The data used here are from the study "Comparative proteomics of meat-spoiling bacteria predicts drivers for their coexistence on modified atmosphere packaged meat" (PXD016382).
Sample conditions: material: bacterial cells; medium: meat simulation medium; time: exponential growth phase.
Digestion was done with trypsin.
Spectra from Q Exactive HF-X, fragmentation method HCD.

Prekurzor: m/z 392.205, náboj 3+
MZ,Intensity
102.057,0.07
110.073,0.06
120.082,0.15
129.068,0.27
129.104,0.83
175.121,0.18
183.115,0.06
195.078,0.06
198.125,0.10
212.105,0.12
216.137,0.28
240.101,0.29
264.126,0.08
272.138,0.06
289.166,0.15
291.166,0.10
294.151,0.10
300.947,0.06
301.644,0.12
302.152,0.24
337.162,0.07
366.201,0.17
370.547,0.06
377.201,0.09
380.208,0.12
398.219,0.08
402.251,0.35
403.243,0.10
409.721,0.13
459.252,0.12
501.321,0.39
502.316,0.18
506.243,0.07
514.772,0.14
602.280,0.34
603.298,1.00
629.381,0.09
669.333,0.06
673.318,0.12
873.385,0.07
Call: EQVSKPEMAR
Match confidence: confident, 99%
Runners-up: none close
Elemental formula: C48H83N15O17S | Matched intensity: 35% | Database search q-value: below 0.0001 | Protein match: MFS transporter (KII88_05105, A0AB35FZ55) | Position in protein: 205-214 | Residues whose order the peaks leave open: E1-Q2, M8-A9
Fragment matches: 102.057 (a1), 175.121 (y1), 240.101 (b2-H2O), 302.152 (y5²⁺), 366.201 (y6²⁺), 377.201 (y3), 409.721 (y7²⁺), 459.252 (y8²⁺), 506.243 (y4), 514.772 (y9-NH3²⁺), 603.298 (y5)